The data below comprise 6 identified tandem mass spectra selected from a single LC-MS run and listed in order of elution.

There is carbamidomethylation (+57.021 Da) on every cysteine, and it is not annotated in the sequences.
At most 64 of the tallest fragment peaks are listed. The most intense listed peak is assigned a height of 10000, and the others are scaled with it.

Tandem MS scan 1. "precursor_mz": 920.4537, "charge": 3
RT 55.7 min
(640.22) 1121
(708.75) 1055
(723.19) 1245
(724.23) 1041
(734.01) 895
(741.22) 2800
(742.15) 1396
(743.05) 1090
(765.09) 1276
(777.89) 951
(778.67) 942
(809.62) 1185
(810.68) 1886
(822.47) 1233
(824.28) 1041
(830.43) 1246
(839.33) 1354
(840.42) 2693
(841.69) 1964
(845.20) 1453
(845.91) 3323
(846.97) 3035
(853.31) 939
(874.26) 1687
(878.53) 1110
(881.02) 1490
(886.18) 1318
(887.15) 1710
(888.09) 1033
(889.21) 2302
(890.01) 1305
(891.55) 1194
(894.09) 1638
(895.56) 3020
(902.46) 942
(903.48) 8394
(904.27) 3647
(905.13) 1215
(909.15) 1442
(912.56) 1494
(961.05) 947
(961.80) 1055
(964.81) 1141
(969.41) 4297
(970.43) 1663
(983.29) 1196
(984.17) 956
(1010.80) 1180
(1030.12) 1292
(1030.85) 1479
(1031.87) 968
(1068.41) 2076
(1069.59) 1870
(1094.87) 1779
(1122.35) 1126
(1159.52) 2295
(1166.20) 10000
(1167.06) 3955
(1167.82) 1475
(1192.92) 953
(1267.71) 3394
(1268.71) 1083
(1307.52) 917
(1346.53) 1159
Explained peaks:
mz,ion
640.22,y6+
741.22,y7+ +T
840.42,y8+ +V
969.41,y9+ +E
1068.41,y10+ +V
1030.12,y18++
1166.20,y22++
765.09,b15++
895.56,b17++ +YV
723.19,y7-H2O+ or y13++
742.15,y7+ M+1
970.43,y9+ M+1
Call: LISDGSGAHAGWYVNYVEVTTTGPHK [strong, 90%]
Explained intensity: 28%; Bond coverage: 8 of 25

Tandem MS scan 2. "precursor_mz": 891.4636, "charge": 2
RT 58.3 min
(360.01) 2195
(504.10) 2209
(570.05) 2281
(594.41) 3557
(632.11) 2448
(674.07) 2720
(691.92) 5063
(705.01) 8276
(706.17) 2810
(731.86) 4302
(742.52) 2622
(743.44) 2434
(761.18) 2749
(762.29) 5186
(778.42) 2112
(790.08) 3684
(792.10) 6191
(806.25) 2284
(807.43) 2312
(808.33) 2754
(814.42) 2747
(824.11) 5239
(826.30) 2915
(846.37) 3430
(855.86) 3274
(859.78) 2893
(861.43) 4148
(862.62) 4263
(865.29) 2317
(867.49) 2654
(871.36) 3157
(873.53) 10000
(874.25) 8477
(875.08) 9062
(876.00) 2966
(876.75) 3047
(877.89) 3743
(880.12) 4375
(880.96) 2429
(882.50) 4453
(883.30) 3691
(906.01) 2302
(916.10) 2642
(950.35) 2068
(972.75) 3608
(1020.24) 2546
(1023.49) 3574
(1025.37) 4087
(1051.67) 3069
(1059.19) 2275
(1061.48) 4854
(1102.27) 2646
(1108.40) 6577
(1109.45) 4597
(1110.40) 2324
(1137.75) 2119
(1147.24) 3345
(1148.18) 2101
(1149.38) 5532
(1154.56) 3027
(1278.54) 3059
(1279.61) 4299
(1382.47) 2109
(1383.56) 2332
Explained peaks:
mz,ion
806.25,y8+
950.35,y10+ +GS
1051.67,y11+ +T
1108.40,y12+ +G
1278.54,y14+ +GL
504.10,b5+
674.07,b7+ +GL
814.42,b9-H2O+
882.50,p-H2O++
1109.45,y12+ M+1
Call: SGM(ox)VLGLGTGSTAAFAVAR [strong, 90%]
Explained intensity: 15%; Bond coverage: 5 of 18

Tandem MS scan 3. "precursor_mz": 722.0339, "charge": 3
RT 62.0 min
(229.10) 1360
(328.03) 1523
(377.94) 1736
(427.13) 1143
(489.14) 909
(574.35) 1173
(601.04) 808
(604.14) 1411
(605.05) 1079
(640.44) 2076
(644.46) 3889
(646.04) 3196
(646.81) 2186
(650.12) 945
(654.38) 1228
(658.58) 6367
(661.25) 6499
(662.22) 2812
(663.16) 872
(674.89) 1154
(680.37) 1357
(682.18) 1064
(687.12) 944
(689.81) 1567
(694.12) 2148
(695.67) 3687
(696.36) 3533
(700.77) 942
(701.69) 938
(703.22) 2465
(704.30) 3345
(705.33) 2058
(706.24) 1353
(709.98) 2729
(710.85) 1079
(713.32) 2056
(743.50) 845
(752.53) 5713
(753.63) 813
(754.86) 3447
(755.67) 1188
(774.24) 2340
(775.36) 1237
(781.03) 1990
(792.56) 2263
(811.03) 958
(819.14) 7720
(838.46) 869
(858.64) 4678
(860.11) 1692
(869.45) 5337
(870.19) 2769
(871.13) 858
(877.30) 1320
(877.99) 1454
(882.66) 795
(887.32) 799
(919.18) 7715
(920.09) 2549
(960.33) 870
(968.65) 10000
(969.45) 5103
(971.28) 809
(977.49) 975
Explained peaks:
mz,ion
489.14,y4+
604.14,y5+ +D
661.25,y6+ +G
774.24,y7+ +I
819.14,y15++
919.18,y17++ +VT
968.65,y18++ +V
229.10,b2+ +VE
328.03,b3+ +V
427.13,b4+ +V
695.67,b13++
752.53,b14++ +I
781.03,b15++ +G
838.46,b16++ +D
743.50,b14-H2O++
646.04,y18+++ or b12++
869.45,b8+ or y16++
662.22,y6+ M+1
775.36,y7+ M+1
Call: VEVVTPEDHLGDVIGDLNSR [very strong, 99%]
Explained intensity: 44%; Bond coverage: 8 of 19

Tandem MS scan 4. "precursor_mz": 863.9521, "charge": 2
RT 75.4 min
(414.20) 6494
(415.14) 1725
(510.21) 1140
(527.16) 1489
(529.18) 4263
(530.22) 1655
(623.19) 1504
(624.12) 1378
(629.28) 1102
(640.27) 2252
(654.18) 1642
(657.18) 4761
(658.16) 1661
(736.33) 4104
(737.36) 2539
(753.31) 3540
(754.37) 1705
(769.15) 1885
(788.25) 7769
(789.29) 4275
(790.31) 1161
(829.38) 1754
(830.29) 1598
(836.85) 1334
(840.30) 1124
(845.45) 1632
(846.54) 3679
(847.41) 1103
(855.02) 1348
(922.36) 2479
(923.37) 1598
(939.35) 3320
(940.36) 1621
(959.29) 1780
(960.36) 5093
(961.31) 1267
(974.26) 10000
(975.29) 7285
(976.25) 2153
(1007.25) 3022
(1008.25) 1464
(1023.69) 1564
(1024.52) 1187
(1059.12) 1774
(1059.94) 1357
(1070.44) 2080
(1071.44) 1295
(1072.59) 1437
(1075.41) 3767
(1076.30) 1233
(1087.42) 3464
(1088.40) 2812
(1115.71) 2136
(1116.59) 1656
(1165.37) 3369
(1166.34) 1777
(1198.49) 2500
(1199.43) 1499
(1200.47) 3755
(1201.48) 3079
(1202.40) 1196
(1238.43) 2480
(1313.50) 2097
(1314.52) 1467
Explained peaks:
mz,ion
414.20,y4+
529.18,y5+ +D
657.18,y6+ +Q
788.25,y7+ +M
974.26,y8+ +W
1087.42,y9+ +L
1200.47,y10+ +L
527.16,b5+
640.27,b6+ +L
753.31,b7+ +L
939.35,b8+ +W
1070.44,b9+ +M
1198.49,b10+ +Q
1313.50,b11+ +D
510.21,b5-NH3+
623.19,b6-NH3+
736.33,b7-NH3+
922.36,b8-NH3+
855.02,p-H2O++
415.14,y4+ M+1
530.22,y5+ M+1
658.16,y6+ M+1
737.36,b7-NH3+ M+1
754.37,b7+ M+1
789.29,y7+ M+1
923.37,b8-NH3+ M+1
940.36,b8+ M+1
975.29,y8+ M+1
1071.44,b9+ M+1
1088.40,y9+ M+1
1199.43,b10+ M+1
1201.48,y10+ M+1
1314.52,b11+ M+1
Call: LENAVLLWMQDPAAR [very strong, 99%]
Explained intensity: 63%; Bond coverage: 7 of 14

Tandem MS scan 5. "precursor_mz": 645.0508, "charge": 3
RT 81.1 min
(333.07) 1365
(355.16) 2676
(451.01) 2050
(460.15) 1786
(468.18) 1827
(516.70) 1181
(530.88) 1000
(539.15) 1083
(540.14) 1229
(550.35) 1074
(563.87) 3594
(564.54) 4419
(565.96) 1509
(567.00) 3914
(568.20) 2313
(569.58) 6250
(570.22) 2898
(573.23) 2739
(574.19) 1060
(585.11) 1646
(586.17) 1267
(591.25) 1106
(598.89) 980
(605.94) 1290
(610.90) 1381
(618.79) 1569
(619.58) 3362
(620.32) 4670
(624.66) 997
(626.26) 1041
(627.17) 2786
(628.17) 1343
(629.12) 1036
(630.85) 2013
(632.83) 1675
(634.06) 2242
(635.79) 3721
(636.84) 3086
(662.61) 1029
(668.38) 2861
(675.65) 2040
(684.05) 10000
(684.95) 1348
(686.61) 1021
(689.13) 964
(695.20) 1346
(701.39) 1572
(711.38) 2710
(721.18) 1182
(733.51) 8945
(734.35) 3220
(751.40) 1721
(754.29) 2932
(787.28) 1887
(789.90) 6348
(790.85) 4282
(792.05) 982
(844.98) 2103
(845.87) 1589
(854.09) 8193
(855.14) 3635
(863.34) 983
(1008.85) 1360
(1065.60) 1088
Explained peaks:
mz,ion
620.32,y11++
684.05,y12++ +Q
733.51,y13++ +V
789.90,y14++ +L
854.09,y15++ +Q
355.16,b3+ +LLQ
468.18,b4+ +L
550.35,b5-NH3+
Call: LLQLVQPAFQSILGHLR [strong, 90%]
Explained intensity: 28%; Bond coverage: 5 of 16

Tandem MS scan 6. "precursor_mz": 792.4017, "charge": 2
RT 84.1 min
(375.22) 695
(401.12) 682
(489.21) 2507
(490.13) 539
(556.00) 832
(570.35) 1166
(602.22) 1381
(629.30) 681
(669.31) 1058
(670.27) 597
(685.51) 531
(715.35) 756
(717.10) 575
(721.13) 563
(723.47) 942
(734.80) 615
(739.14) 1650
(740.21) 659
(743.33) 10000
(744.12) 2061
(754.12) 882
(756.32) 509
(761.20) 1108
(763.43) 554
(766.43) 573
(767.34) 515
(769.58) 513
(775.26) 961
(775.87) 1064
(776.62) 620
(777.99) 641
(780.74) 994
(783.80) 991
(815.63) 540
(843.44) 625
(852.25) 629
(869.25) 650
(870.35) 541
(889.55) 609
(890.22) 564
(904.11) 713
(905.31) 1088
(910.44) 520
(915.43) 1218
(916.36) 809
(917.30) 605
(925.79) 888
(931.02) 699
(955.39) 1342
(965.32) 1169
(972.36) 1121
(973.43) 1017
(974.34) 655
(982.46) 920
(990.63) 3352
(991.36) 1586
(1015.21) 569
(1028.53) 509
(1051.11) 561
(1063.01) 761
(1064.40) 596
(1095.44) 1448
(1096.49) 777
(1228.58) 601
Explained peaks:
mz,ion
401.12,y3+ +LIR
629.30,y5+ +DL
843.44,y7+ +DV
972.36,y8+ +E
955.39,b8+
Call: SYDFVEDVDLLIR [strong, 90%]
Explained intensity: 7%; Bond coverage: 4 of 12

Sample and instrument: Proteins were proteolysed with trypsin. Ion dissociation was performed by CID. Fragment m/z values are accurate only to about 0.5.